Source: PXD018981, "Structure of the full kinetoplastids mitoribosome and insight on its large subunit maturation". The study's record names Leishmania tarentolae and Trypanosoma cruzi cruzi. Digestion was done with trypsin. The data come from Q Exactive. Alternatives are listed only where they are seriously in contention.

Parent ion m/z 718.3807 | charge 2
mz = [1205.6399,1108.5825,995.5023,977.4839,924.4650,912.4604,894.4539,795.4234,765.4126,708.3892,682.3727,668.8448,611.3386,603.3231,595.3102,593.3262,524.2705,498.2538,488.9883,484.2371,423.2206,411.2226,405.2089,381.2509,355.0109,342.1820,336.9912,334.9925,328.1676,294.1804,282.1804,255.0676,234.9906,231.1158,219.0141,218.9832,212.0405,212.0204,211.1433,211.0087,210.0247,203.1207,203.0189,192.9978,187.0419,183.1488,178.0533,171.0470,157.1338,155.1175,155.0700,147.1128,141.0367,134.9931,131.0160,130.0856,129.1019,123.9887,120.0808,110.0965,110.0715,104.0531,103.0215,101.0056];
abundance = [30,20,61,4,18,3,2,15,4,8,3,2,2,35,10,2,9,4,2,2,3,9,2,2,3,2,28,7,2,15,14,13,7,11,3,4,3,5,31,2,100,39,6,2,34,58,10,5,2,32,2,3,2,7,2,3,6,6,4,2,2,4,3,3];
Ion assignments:
y(1)	147.1128
y(2)	294.1804
y(3)	423.2206
y(4)	524.2705
y(5)	595.3102
y(6)	708.3892
y(7)	795.4234
y(8)	924.4650
y(9)	995.5023
y(9)(2+)	498.2538
y(10)	1108.5825
y(11)	1205.6399
y(11)(2+)	603.3231
y(12)(2+)	668.8448
b(2)	231.1158
b(3)	328.1676
y(1)-18	129.1019
y(1)-17	130.0856
y(3)-18	405.2089
y(9)-18	977.4839
a(2)	203.1207
PL-28 internal	183.1488
PL internal	211.1433
PLA internal	282.1804
MPL internal	342.1820
PLAE internal	411.2226
PLAESL internal	611.3386
immonium M	104.0531
immonium F	120.0808
Sequences that fit:
* VMPLAESLATEFK	99%
Modified residues: none; Precursor mass error: +2.8 ppm; Share of listed intensity explained: 57%